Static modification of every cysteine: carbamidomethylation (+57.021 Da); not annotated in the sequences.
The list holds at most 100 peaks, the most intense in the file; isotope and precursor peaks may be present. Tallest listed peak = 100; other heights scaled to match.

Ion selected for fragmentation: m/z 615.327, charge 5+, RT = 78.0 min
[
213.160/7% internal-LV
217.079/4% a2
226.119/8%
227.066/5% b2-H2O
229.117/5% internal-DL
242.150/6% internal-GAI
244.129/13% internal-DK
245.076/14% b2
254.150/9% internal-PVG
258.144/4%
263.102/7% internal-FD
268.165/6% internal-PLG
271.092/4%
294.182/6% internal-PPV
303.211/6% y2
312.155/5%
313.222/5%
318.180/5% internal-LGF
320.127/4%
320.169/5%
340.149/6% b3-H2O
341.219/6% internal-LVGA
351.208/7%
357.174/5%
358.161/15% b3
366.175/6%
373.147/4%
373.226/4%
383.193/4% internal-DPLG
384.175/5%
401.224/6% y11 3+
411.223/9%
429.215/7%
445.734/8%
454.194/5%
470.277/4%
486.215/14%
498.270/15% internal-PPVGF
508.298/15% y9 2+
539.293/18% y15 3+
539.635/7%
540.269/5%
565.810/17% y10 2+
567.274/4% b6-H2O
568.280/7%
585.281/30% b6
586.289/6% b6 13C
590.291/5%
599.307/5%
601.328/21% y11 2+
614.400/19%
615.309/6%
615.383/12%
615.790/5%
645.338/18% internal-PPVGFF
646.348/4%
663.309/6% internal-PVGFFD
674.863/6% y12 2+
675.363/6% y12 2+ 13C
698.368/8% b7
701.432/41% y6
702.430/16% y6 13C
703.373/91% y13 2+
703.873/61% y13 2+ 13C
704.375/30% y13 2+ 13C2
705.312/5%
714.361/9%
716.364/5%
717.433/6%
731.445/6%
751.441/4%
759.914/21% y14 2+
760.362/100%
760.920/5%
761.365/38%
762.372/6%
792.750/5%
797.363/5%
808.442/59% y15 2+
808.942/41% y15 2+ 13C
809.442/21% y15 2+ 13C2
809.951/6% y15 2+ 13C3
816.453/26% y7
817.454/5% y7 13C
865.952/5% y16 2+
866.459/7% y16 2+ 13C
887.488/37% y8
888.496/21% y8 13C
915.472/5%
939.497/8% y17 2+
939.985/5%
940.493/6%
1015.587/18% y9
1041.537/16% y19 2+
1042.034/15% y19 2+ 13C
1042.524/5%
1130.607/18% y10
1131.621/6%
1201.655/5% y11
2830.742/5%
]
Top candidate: EDLVGAIPPVGFFDPLGFADKADSPTLKR
Match probability: 99%
Mods: none
Calculated mass: 3071.5968 Da
Share of listed intensity explained: 68%
Bond coverage: 18 of 28
Protein match: Uncharacterized protein (PTTT1_LOCUS39300, A0A8J9SEX7)
Residues: 2-30
Species: Phaeodactylum tricornutum
Order taken from the database: E1-D2, V4-A6, P8-V10, G11-F12, S24-L27, K28-R29

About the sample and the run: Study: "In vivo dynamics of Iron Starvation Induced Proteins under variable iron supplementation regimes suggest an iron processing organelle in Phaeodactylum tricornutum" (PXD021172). Material from Phaeodactylum tricornutum was analysed. Experimental condition: material: cells. The proteins were cleaved with trypsin. Instrument: Q Exactive Plus.